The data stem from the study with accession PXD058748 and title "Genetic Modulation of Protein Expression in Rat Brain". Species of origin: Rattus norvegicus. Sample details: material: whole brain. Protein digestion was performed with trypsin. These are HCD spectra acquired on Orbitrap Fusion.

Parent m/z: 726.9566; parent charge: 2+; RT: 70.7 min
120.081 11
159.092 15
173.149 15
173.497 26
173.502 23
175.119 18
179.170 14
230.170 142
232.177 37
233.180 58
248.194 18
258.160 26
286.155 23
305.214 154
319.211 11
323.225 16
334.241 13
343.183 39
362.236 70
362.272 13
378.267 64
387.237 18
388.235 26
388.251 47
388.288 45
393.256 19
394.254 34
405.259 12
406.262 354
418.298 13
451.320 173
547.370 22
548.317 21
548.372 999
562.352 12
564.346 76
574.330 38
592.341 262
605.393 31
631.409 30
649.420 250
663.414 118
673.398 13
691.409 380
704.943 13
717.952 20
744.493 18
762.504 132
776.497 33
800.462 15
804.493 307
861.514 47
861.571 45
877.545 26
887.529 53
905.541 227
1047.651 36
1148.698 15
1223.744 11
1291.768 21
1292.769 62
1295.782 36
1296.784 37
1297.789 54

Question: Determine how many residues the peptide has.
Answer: Residues: 7.

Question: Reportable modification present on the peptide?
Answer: Yes - a TMTpro tag on the N-terminus and a TMTpro tag on K7.

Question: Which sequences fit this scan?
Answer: [TMTpro]-TWVLTPK[TMTpro] (confidence 99%)

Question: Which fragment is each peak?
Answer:
ion	m/z
y1+	451.32
y2+	548.37
y3+	649.42
y4+	762.50
y5+	861.57
y6+	1047.65
b1+	406.26
b2+	592.34
b3+	691.41
b4+	804.49
b5+	905.54
y3-H2O+	631.41
y4-H2O+	744.49
b2-H2O+	574.33
b3-H2O+	673.40
b5-H2O+	887.53
a1+	378.27
a2+	564.35
a3+	663.41
a4+	776.50
a5+	877.55
parent-H2O++	717.95
internal WV-CO	258.16
internal WV	286.16
imm. W	159.09
tag ion	305.21

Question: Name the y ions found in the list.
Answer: y1, y2, y3, y4, y5 and y6.

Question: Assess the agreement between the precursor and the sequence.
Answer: Error in ppm: -0.7 (calculated m/z 726.9571).